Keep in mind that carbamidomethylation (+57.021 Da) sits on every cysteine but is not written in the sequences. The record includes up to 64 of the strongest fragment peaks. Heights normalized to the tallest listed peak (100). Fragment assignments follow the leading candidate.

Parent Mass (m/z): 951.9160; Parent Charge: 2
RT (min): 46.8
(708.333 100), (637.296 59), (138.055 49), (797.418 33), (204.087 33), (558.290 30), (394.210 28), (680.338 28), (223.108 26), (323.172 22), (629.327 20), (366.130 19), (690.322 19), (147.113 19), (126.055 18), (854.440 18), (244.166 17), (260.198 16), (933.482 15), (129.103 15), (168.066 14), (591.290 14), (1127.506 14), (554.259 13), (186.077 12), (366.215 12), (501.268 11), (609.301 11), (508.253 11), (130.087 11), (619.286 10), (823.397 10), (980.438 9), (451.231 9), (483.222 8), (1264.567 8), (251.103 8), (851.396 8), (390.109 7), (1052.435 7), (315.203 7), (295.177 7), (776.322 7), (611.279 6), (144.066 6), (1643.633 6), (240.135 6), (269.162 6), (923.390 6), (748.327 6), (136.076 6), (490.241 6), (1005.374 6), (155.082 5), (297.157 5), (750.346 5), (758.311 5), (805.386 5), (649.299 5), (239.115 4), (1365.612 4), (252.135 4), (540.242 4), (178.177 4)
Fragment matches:
y1: 147.113
y2: 260.198
y5: 649.299
y6: 750.346
y7: 851.396
y8: 980.438
y9: 1127.506
y10: 1264.567
y11: 1365.612
b2: 251.103
b3: 366.130
b7: 776.322
b8: 923.390
b9: 1052.435
b14: 1643.633
y1-H2O: 129.103
y1-NH3: 130.087
b7-H2O: 758.311
a2: 223.108
a7: 748.327
CND internal: 390.109
immonium Y: 136.076
Peptide candidates: {"SYDATTHFETTCNDIK": "firm, 99%"}
Modifications: only the fixed ones; Intensity explained: 23%; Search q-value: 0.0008; Observed mass: 1901.817 Da; Termini: one end was not made by the enzyme

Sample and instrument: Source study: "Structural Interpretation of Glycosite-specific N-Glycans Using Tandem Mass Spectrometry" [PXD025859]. Sample conditions: organism: Mus musculus; material: brain; treatment: untreated; extract: MAX glycopeptide enrichment. Cleavage enzyme: trypsin. Spectra were recorded on Orbitrap Fusion Lumos using HCD fragmentation.